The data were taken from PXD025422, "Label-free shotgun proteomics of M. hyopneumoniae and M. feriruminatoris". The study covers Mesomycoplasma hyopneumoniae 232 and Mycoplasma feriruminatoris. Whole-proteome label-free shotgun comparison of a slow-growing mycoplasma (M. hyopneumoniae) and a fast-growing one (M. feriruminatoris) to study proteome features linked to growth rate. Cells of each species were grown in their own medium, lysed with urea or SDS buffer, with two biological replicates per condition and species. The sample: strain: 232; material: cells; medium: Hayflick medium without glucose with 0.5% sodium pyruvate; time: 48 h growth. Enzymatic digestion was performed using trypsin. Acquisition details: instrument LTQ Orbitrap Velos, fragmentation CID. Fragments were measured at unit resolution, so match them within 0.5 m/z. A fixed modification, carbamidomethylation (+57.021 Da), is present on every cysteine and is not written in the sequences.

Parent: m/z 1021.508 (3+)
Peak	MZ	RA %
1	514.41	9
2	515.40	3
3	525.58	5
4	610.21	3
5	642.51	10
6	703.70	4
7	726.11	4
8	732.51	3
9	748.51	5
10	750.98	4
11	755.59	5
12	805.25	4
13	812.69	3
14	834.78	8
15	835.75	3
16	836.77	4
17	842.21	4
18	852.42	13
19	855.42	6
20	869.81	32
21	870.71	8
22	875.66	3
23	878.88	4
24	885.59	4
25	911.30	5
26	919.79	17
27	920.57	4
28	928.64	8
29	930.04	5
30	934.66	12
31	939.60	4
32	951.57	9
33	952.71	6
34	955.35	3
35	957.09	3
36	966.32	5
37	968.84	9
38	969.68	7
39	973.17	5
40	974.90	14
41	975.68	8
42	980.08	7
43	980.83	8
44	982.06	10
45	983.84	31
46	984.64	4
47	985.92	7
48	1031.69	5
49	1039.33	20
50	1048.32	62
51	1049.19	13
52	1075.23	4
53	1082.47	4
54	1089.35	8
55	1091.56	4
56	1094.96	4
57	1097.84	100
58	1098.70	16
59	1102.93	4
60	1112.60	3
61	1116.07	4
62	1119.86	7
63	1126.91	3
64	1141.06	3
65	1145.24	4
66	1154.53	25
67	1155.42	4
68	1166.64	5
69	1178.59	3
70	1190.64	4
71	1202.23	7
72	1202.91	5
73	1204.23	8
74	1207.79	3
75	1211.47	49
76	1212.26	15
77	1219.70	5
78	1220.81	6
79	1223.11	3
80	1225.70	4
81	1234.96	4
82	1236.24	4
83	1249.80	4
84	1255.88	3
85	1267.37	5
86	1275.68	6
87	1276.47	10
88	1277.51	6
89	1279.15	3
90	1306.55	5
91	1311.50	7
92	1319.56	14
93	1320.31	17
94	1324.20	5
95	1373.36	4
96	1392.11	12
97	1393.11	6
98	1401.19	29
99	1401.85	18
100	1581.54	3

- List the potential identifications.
  VYYSENLVEQVNEFETSFEIKPLER
Confidence: confident
Could also be: none

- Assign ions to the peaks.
  1097.84: b9 or y18^2+
1048.32: y17^2+
1211.47: y20^2+ or b20^2+
869.81: b7
983.84: y16^2+
1154.53: y19^2+
1039.33: y17-H2O^2+
919.79: y15^2+
974.90: y16-H2O^2+
1319.56: y22^2+
1392.11: y23-H2O^2+
642.51: b5 or y5
514.41: y4
968.84: b8
951.57: b8-NH3
870.71: b7 13C
969.68: b8 13C
952.71: b8-NH3 13C
1031.69: y8
755.59: y6
1225.70: b10
515.40: y4 13C

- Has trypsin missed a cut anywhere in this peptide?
  It has none.